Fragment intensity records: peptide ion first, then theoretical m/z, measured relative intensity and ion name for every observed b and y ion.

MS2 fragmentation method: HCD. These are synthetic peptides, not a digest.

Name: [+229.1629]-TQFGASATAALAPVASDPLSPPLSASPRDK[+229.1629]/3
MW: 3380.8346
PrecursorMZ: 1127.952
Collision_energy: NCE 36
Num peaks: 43
331.218 80 b1
372.732 30 y4 2+
376.276 260 y1
416.248 20 y5 2+
451.766 10 y6 2+
459.276 180 b2
491.303 40 y2
495.283 30 y7 2+
600.351 80 y9 2+
606.345 160 b3
648.877 989 y10 2+
663.366 160 b4
692.393 320 y11 2+
734.403 290 b5
744.457 80 y4
748.935 30 y12 2+
797.462 999 y13 2+
821.435 240 b6
831.489 70 y5
892.473 290 b7
898.491 50 y15 2+
902.526 70 y6
934.010 60 y16 2+
989.558 120 y7
993.520 230 b8
1032.070 160 y18 2+
1064.557 370 b9
1067.589 60 y19 2+
1102.642 40 y8
1135.594 729 b10
1199.695 250 y9
1248.679 569 b11
1296.747 879 y10
1319.716 709 b12
1383.779 260 y11
1496.863 50 y12
1515.837 30 b14
1586.874 30 b15
1593.916 440 y13
1708.943 30 y14
1788.933 70 b17
1795.975 40 y15
1867.012 40 y16

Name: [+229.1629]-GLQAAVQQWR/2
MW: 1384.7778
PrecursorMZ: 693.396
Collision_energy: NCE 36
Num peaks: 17
175.119 579 y1
287.192 390 b1
361.198 140 y2
400.276 440 b2
489.257 50 y3
528.334 519 b3
599.371 539 b4
617.315 80 y4
670.409 999 b5
716.384 150 y5
769.477 629 b6
787.421 230 y6
858.458 350 y7
897.536 470 b7
986.517 410 y8
1025.594 440 b8
1099.601 220 y9

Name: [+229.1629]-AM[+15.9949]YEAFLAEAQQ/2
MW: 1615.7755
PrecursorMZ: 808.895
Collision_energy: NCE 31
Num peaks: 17
147.076 400 y1
275.135 230 y2
301.207 30 b1
346.172 130 y3
448.243 50 b2
475.215 30 y4
546.252 30 y5
611.306 40 b3
659.336 10 y6
740.349 180 b4
811.386 649 b5
958.454 999 b6
1071.538 470 b7
1142.575 310 b8
1271.618 300 b9
1342.655 150 b10
1470.714 30 b11

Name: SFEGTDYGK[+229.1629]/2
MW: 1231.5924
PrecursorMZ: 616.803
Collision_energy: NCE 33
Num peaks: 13
235.108 420 b2
364.150 80 b3
376.276 260 y1
421.172 30 b4
433.297 999 y2
499.753 10 y7 2+
522.219 10 b5
596.361 619 y3
637.246 20 b6
711.387 400 y4
812.435 150 y5
869.457 350 y6
998.499 120 y7

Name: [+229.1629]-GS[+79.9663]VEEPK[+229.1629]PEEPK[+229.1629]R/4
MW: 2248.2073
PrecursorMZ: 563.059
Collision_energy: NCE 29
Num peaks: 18
175.119 170 y1
287.192 20 b1
315.218 519 y3 2+
379.740 549 y4 2+
454.190 90 b2
480.298 999 y8 3+
492.787 100 y6 2+
523.312 430 y9 3+
553.258 30 b3
566.326 90 y10 3+
599.349 340 y11 3+
633.331 110 b7 2+
655.015 20 y12 3+
682.301 110 b4
692.372 100 b12 3+
719.943 40 y8 2+
746.378 140 b9 2+
810.900 80 b10 2+

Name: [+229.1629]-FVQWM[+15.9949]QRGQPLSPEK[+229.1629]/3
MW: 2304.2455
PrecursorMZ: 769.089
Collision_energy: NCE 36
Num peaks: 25
301.689 90 y3 2+
345.205 70 y4 2+
376.276 699 y1
377.239 699 b1
450.274 80 y6 2+
476.307 509 b2
505.318 130 y2
602.371 999 y3
604.366 639 b3
611.324 50 b7 2+
620.864 50 y9 2+
684.893 110 y10 2+
689.403 639 y4
703.864 80 b9 2+
752.390 20 b10 2+
758.411 20 y11 2+
790.445 230 b4
802.487 100 y5
852.448 40 b12 2+
899.540 480 y6
915.480 30 y13 2+
937.480 50 b5
965.014 30 y14 2+
965.496 50 b14 2+
1084.620 80 y8

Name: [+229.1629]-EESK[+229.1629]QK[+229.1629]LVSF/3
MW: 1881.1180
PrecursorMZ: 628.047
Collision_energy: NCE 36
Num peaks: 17
166.086 333 y1
253.118 333 y2
359.213 999 b1
466.776 444 b4 2+
488.255 999 b2
530.806 444 b5 2+
575.287 333 b3
654.426 222 y7 2+
697.942 999 y8 2+
709.435 333 b6 2+
762.464 777 y9 2+
765.977 333 b7 2+
815.511 111 b8 2+
822.529 666 y5
932.545 222 b4
950.587 333 y6
1060.604 111 b5

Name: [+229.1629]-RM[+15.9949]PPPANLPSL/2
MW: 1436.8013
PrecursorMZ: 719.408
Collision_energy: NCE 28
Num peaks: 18
219.134 80 y2
316.187 999 y3
386.271 50 b1
412.736 20 b5 2+
429.271 110 y4
448.255 20 b6 2+
505.276 350 b7 2+
533.307 90 b2
561.818 949 b8 2+
610.345 160 b9 2+
630.359 20 b3
653.861 280 b10 2+
711.404 150 y7
808.456 30 y8
895.502 30 b6
905.509 140 y9
1009.545 110 b7
1122.629 390 b8

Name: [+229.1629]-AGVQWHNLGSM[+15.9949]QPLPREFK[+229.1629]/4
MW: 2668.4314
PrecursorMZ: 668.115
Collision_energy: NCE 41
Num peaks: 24
120.081 20 imm(F)
301.207 60 b1
358.229 160 b2
376.276 150 y1
453.274 70 y5 2+
454.751 160 b6 2+
457.297 420 b3
511.772 240 b7 2+
512.280 130 y11 3+
523.344 70 y2
558.342 160 y7 2+
568.314 40 b8 2+
585.356 999 b4
596.825 50 b9 2+
622.372 40 y8 2+
640.341 30 b10 2+
652.387 60 y3
673.358 10 b16 3+
767.916 30 y11 2+
771.435 310 b5
824.458 30 y12 2+
881.480 30 y13 2+
905.541 30 y5
1115.677 50 y7

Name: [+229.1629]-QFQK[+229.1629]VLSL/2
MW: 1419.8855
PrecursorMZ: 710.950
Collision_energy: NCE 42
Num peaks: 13
132.102 20 y1
219.134 50 y2
358.229 999 b1
495.810 829 b4 2+
505.297 370 b2
545.345 529 b5 2+
601.887 210 b6 2+
633.356 480 b3
645.403 60 b7 2+
788.544 120 y5
916.603 70 y6
990.614 20 b4
1063.671 90 y7

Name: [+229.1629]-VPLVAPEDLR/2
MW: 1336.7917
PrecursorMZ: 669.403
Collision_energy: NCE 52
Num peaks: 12
175.119 729 y1
288.203 999 y2
329.239 410 b1
403.230 50 y3
426.291 80 b2
539.375 150 b3
629.325 40 y5
638.444 50 b4
700.362 20 y6
709.481 10 b5
799.431 20 y7
1009.568 20 y9

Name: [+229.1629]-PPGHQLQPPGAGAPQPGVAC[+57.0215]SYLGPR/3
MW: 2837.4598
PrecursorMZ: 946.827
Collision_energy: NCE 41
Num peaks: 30
175.119 60 y1
272.172 60 y2
309.682 260 b4 2+
327.223 50 b1
329.193 150 y3
373.711 999 b5 2+
430.253 230 b6 2+
442.277 80 y4
481.297 380 b3
494.282 190 b7 2+
542.809 20 b8 2+
588.795 50 y11 2+
605.341 70 y5
618.356 739 b4
692.373 120 y6
746.415 599 b5
852.403 110 y7
859.499 360 b6
923.440 220 y8
926.462 20 y19 2+
987.557 490 b7
1022.509 50 y9
1079.530 120 y10
1176.583 569 y11
1304.642 30 y12
1401.694 290 y13
1472.731 20 y14
1529.753 20 y15
1657.812 20 y17
1754.864 20 y18

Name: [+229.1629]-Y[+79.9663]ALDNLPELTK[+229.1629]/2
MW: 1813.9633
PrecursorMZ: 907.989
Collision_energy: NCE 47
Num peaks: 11
376.276 539 y1
473.200 999 b1
477.323 350 y2
544.237 529 b2
590.407 170 y3
657.321 230 b3
719.450 40 y4
772.348 659 b4
816.503 240 y5
886.391 430 b5
999.475 40 b6

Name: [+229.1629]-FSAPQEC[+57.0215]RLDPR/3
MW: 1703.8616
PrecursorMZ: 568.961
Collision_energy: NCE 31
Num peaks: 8
175.119 80 y1
272.172 929 y2
377.239 20 b1
464.271 10 b2
535.308 30 b3
603.300 20 b8 2+
717.356 999 b10 2+
889.462 20 b6